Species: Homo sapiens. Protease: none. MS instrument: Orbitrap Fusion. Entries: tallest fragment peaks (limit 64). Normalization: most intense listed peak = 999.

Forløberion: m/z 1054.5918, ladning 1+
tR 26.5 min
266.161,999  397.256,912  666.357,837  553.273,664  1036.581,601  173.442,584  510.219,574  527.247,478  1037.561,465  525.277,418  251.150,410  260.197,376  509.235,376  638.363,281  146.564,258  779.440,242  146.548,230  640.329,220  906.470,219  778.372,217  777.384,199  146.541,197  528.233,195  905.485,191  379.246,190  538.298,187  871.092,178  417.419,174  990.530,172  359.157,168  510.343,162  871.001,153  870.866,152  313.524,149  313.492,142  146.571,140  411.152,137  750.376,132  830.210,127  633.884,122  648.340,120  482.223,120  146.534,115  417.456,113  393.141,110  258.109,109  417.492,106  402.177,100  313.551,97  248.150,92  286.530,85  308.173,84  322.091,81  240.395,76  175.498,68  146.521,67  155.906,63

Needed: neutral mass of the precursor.
1053.585 Da. Working: subtract the proton mass 1.00728 from the m/z, then multiply by 1.

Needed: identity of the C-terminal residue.
That is leucine or isoleucine (L/I).

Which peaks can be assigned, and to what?
- y2 +KI, 260.197
- y3 +H, 397.256
- y4 +I, 510.343
- b2 +QE, 258.109
- b3 +T, 359.157
- y3-18, 379.246
- b5-18, 527.247
- b5-17, 528.233
- b6-18, 640.329
- b7-18, 777.384
- b7-17, 778.372
- b8-18, 905.485
- b8-17, 906.470
- parent-18, 1036.581
- parent-17, 1037.561

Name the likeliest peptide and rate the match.
QETSVIHKI
Match probability: 99%
Alternatives: none close

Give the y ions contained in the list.
y2, y3 and y4.

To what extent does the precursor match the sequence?
That is an error of +2.5 ppm, since the calculated m/z is 1054.5891.

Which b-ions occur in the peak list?
b2 and b3.